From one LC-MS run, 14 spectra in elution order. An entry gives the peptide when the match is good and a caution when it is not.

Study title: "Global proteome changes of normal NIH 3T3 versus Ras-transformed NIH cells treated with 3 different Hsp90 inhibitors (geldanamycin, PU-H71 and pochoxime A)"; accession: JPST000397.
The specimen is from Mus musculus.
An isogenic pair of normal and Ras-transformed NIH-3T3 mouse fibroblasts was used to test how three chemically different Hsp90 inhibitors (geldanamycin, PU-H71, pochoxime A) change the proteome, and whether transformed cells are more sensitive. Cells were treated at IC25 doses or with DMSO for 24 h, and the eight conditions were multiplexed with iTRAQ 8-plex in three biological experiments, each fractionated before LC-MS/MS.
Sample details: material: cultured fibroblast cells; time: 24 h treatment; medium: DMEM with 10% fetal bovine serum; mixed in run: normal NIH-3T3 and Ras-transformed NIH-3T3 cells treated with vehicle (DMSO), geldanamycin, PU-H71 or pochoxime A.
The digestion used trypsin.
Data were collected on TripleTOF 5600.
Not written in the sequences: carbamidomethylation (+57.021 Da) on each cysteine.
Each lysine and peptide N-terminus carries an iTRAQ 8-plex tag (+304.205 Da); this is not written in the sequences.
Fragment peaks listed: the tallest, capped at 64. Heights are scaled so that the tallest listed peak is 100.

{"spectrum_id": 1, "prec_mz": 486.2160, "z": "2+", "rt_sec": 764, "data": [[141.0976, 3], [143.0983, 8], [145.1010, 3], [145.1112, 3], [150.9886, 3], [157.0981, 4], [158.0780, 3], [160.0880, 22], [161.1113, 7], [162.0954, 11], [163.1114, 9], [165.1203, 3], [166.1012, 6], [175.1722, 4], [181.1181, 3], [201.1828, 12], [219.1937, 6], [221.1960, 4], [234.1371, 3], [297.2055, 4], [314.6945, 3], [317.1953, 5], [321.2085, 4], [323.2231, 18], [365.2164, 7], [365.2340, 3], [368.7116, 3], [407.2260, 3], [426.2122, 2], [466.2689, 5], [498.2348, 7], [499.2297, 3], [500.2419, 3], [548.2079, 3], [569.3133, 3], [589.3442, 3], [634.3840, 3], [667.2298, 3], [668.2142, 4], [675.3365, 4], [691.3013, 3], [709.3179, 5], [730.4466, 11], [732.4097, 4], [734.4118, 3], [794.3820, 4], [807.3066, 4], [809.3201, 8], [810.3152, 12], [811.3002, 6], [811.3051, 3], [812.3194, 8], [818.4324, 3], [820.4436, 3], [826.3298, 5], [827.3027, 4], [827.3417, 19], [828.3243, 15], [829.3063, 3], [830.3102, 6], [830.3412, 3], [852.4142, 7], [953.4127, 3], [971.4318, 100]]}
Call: no confident match

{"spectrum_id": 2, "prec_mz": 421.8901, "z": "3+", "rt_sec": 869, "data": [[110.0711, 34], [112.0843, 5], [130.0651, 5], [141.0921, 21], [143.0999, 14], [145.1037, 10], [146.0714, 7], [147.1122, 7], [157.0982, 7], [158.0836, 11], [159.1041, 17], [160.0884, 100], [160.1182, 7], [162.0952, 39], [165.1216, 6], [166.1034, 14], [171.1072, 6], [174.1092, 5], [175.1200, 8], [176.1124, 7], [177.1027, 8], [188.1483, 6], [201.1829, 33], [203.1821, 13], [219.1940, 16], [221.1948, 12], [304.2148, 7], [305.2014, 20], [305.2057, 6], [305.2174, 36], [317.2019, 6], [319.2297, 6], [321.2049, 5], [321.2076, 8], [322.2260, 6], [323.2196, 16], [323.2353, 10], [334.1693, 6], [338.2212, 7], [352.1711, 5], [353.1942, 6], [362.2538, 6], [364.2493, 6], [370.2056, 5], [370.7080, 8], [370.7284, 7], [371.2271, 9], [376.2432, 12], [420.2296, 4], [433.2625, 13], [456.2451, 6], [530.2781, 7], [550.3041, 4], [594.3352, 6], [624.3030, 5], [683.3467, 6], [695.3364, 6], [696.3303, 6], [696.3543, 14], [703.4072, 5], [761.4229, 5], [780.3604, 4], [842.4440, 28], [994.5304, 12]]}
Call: unassigned

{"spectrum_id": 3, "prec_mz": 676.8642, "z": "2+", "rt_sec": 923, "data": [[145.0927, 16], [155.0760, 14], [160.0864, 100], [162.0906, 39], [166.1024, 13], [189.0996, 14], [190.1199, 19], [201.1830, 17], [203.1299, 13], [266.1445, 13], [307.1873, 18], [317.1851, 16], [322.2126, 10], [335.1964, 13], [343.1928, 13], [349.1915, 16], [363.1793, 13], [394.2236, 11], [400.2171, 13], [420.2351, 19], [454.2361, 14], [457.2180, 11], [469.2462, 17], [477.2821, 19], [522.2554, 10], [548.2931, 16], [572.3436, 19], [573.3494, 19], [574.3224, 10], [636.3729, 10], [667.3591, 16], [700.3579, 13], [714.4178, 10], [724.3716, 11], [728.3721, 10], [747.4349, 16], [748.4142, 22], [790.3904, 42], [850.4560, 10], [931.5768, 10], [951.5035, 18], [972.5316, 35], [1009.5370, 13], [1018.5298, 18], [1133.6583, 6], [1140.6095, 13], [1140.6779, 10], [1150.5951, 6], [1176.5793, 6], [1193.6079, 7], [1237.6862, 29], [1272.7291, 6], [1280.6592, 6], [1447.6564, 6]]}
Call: unassigned

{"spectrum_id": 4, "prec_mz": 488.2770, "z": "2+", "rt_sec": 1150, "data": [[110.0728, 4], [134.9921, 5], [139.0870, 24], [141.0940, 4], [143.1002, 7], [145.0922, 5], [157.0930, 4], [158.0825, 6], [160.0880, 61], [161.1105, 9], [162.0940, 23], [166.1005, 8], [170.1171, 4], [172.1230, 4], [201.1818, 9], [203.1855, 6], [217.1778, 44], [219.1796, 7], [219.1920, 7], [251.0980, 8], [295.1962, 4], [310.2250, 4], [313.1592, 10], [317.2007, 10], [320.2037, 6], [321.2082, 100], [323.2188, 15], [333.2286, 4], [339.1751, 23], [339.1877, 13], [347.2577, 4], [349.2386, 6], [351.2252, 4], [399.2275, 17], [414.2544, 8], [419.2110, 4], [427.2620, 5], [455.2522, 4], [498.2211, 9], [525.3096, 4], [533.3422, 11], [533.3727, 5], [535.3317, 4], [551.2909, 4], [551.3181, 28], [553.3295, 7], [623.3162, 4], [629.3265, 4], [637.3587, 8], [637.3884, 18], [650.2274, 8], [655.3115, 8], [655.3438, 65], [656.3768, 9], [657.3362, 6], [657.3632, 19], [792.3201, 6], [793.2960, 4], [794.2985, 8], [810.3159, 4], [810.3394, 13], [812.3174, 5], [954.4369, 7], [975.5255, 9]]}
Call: not identified

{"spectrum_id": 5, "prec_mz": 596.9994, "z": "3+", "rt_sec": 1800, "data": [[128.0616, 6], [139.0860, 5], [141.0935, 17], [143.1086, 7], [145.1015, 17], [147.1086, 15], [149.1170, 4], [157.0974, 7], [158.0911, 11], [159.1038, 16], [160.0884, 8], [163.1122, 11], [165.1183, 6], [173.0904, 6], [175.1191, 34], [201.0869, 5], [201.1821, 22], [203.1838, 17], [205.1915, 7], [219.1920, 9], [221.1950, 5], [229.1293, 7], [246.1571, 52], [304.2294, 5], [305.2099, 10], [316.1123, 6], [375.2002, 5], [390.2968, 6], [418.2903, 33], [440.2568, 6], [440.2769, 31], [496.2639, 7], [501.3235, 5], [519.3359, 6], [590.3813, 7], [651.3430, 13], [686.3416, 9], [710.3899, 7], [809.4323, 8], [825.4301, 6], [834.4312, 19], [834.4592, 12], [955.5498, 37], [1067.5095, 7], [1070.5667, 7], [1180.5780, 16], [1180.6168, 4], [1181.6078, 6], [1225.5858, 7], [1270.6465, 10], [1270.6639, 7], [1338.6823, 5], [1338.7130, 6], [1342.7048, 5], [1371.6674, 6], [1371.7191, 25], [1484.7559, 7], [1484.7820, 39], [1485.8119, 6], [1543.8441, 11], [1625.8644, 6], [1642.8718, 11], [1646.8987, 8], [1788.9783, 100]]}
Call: not identified

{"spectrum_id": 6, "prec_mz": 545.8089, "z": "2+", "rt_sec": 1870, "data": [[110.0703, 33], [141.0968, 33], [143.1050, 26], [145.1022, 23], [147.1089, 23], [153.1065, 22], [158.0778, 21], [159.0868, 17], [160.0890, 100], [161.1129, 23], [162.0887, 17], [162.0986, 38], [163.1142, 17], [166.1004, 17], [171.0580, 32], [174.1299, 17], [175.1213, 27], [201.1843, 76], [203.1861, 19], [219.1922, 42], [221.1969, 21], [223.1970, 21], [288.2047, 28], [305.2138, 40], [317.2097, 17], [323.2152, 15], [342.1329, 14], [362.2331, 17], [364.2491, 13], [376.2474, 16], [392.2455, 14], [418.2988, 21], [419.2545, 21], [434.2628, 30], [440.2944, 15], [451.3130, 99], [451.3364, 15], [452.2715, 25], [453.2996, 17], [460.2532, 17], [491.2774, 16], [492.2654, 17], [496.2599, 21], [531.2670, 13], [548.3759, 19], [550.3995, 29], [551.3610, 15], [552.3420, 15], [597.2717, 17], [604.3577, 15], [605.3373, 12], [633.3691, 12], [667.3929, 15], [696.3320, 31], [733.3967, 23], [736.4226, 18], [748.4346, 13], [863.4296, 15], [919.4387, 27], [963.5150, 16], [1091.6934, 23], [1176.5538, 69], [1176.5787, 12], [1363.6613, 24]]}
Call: no confident match

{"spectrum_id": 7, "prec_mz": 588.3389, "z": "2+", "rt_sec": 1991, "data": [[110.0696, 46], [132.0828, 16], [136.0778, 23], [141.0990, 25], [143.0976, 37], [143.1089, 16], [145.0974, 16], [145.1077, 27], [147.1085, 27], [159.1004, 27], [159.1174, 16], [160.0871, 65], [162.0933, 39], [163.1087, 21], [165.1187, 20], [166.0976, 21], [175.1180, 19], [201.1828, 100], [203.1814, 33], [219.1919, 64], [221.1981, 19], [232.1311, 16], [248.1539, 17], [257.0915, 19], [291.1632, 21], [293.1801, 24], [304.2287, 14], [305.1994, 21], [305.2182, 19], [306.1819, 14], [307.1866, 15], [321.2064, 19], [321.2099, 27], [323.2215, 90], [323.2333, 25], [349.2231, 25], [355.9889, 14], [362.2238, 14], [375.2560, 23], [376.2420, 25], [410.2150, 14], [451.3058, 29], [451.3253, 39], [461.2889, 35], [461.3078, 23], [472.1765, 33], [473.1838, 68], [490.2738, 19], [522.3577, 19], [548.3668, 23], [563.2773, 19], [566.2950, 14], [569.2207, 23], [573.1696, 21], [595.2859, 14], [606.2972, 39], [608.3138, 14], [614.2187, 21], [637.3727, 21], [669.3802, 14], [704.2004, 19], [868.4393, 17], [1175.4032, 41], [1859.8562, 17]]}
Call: unidentified

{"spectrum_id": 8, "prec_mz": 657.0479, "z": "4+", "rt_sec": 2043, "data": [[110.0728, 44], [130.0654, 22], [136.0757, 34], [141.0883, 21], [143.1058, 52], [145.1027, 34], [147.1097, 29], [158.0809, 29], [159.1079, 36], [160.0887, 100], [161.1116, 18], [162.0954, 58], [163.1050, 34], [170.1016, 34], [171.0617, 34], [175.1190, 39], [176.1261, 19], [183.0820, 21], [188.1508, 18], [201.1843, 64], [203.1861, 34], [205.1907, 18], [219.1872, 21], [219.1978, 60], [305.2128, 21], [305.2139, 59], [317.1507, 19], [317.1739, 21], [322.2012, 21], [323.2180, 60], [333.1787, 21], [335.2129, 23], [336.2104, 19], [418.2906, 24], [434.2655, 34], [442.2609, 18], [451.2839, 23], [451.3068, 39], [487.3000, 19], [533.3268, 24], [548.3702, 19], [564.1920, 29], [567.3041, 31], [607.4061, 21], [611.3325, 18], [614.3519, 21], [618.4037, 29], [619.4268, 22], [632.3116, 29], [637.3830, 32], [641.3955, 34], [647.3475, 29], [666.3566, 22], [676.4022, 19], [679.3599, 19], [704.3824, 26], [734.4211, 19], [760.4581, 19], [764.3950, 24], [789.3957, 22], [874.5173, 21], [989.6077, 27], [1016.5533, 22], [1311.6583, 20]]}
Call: no peptide assigned

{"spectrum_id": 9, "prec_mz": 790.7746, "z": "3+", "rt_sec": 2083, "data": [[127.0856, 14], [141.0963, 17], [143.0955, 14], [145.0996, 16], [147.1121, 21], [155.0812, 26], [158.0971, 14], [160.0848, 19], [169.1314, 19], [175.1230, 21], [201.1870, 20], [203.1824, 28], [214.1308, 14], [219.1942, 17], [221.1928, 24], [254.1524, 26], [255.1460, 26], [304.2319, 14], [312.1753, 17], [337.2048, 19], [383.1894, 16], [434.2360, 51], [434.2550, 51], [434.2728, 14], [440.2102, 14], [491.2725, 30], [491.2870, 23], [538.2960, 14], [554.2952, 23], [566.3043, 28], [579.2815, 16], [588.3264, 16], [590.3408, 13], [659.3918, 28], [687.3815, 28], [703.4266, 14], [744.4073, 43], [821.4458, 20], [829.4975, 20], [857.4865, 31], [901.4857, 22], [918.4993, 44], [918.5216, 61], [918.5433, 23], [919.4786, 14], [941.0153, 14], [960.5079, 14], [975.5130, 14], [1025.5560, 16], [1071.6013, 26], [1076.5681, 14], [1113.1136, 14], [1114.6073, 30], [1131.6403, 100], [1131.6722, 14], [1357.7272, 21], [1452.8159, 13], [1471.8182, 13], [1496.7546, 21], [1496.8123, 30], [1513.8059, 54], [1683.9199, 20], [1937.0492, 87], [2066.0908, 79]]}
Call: EGPVGLPGIDGRPGPIGPAGPR (prob. 90%)
Ions assigned:
mz,ion
554.2952,y6
821.4458,y9
918.5216,y10
1131.6403,y12
1513.8059,y16
1683.9199,y18
1937.0492,y21
434.2550,b1
491.2725,b2
588.3264,b3
687.3815,b4
744.4073,b5
857.4865,b6
1452.8159,b12
255.1460,y2-NH3
901.4857,y10-NH3
1114.6073,y12-NH3
1496.8123,y16-NH3
960.5079,y21-NH3++
829.4975,a6
383.1894,internal-PGID
440.2102,internal-PGIDG

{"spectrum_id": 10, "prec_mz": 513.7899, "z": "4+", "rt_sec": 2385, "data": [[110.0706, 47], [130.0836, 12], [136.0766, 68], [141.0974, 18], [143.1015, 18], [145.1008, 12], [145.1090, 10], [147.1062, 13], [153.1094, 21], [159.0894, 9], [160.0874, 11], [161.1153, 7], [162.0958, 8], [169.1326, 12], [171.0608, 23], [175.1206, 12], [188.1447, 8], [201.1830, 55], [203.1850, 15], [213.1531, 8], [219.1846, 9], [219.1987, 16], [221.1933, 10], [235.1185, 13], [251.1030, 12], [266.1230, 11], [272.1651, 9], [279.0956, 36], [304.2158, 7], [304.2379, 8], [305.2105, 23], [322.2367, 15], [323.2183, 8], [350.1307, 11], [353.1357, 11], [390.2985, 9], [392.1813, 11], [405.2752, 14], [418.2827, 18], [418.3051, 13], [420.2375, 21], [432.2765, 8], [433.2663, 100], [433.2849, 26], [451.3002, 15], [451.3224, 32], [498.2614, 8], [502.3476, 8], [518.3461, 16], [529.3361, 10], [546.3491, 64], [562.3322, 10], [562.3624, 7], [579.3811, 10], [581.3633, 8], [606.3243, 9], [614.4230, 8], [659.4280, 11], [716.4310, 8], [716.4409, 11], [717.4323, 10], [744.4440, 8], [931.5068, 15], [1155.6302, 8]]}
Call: none found

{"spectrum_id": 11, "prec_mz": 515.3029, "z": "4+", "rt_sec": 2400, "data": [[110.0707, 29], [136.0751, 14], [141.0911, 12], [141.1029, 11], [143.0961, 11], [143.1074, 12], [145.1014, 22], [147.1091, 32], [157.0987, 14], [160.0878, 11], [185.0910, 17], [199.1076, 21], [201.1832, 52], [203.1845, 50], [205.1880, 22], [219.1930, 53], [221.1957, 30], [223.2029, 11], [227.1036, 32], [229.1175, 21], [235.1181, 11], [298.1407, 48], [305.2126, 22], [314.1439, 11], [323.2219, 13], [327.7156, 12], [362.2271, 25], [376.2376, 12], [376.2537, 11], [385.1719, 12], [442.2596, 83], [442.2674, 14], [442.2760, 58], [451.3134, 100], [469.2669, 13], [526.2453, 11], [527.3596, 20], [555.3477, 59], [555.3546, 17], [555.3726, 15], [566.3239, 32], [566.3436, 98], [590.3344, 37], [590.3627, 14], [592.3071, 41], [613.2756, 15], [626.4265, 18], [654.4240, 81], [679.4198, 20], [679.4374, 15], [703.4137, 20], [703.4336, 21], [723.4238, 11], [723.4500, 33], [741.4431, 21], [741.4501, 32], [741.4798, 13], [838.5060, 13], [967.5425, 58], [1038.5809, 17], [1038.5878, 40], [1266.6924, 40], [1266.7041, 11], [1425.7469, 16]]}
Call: HLVSPEALDLLDK (prob. 99%)
Ions assigned:
mz,ion
451.3134,y1
566.3436,y2
679.4374,y3
442.2674,b1
555.3546,b2
654.4240,b3
327.7156,b3++
741.4501,b4
838.5060,b5
967.5425,b6
1038.5878,b7
1266.7041,b9
723.4500,b4-H2O
362.2271,b4-H2O++
527.3596,a2
626.4265,a3
298.1407,internal-PEA
385.1719,internal-SPEA
110.0707,Imm-H
305.2126,cleaved tag

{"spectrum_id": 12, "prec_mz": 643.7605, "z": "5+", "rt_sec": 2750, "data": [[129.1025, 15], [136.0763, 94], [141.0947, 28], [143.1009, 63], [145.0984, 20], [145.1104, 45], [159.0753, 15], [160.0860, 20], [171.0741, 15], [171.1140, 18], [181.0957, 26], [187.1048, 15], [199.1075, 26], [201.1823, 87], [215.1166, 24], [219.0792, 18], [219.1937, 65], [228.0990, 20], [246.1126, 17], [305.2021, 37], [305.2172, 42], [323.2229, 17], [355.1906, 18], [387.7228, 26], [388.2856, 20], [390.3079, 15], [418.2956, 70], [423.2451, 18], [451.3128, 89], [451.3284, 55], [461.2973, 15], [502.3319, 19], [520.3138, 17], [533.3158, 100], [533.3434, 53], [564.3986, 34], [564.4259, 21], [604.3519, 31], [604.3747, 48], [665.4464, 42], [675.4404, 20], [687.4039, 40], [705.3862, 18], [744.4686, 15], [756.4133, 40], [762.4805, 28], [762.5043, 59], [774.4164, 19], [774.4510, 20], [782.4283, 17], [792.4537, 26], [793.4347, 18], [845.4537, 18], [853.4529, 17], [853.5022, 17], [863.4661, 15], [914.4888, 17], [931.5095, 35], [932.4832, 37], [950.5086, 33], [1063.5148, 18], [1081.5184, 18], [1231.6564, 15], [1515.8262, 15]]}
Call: IDATSASMLASKFDVSGYPTIK (prob. 90%)
Ions assigned:
mz,ion
451.3128,y1
564.3986,y2
665.4464,y3
762.5043,y4
418.2956,b1
533.3158,b2
604.3519,b3
792.4537,b5
863.4661,b6
950.5086,b7
687.4039,b4-H2O
774.4164,b5-H2O
845.4537,b6-H2O
932.4832,b7-H2O
1063.5148,b8-H2O
390.3079,a1
782.4283,internal-SKFD
136.0763,Imm-Y

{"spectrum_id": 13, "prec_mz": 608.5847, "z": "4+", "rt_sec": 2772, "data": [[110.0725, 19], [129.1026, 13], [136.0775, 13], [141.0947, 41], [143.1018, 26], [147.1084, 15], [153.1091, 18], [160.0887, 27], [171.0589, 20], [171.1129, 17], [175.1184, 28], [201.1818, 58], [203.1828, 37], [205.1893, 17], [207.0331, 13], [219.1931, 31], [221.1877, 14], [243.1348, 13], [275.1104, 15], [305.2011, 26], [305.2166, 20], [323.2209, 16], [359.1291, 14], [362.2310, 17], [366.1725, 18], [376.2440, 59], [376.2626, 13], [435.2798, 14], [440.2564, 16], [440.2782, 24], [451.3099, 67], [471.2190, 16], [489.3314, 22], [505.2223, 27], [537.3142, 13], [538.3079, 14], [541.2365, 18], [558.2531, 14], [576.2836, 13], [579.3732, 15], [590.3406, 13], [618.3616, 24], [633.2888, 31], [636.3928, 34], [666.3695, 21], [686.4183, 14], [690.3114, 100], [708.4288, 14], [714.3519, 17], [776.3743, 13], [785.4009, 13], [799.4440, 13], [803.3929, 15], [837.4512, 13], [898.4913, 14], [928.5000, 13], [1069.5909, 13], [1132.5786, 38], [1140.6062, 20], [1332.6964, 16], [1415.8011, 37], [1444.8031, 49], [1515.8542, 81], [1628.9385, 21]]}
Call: unassigned

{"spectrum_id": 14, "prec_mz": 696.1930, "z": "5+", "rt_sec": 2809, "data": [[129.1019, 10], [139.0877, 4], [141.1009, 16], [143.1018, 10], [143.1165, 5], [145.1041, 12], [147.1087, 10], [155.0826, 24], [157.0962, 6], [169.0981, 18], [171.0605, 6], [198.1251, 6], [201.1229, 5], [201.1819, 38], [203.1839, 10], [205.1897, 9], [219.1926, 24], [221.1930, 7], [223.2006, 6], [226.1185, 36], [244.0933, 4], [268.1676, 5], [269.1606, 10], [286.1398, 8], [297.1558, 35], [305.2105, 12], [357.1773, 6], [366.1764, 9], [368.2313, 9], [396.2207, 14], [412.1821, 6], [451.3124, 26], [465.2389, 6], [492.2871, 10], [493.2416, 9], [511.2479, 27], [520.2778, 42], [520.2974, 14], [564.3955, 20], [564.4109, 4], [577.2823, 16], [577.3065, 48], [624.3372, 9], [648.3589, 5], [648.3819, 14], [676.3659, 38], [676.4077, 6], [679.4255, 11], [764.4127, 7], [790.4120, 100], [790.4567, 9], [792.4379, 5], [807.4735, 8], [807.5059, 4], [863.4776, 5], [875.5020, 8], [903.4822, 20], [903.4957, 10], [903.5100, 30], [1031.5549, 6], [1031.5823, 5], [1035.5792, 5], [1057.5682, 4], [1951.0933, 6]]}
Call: no reliable match